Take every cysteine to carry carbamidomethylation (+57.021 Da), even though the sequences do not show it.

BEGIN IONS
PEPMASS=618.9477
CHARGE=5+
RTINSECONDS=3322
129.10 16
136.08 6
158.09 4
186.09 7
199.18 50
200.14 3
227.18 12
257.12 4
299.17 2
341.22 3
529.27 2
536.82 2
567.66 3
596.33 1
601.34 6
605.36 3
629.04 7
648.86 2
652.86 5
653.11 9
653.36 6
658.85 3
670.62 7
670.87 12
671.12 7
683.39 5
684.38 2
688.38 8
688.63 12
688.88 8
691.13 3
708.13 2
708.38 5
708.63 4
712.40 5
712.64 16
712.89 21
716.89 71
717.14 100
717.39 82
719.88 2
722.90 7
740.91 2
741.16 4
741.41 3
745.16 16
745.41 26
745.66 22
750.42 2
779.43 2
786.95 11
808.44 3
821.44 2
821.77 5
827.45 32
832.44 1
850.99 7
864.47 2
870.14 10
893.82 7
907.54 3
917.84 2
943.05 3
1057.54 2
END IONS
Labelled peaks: 536.82 [y9^2], 601.34 [y10^2 +E], 658.85 [y11^2 +D], 722.90 [y12^2 +K], 786.95 [y13^2 +K], 850.99 [y14^2 +K], 567.66 [y14^3], 907.54 [y15^2 +I], 605.36 [y15^3], 943.05 [y16^2 +A], 629.04 [y16^3], 683.39 [y17^3 +Y], 712.40 [y18^3 +S], 750.42 [y19^3 +N], 779.43 [y20^3 +S], 808.44 [y21^3 +S], 827.45 [y22^3 +G], 870.14 [y23^3 +K], 893.82 [y24^3 +A], 596.33 [y27^5 +INA], 227.18 [b2 +LI], 341.22 [b3 +N], 158.09 [y1-NH3], 199.18 [a2], 257.12 [int NAA], 299.17 [int INA], 136.08 [imm(Y)]
Candidate: LINAAKGSSNSYAIKKKDELERVAKSNR, probability 99%
Modifications: none | Formula: C132H228N42O43 | Theoretical neutral mass: 3089.6945 Da | Intensity explained: 29% | Species: Trichoplusia ni | Precursor neutral mass: 3089.702 Da | Cleavage: one end was not made by the enzyme

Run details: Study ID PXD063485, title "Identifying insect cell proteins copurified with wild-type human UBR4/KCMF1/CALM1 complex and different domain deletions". The material is from Trichoplusia ni. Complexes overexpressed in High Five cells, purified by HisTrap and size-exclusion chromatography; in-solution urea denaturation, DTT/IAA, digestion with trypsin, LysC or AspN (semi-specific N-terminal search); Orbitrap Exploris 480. The proteins were cleaved with Asp-N. Instrument: Orbitrap Exploris 480; fragmentation: HCD.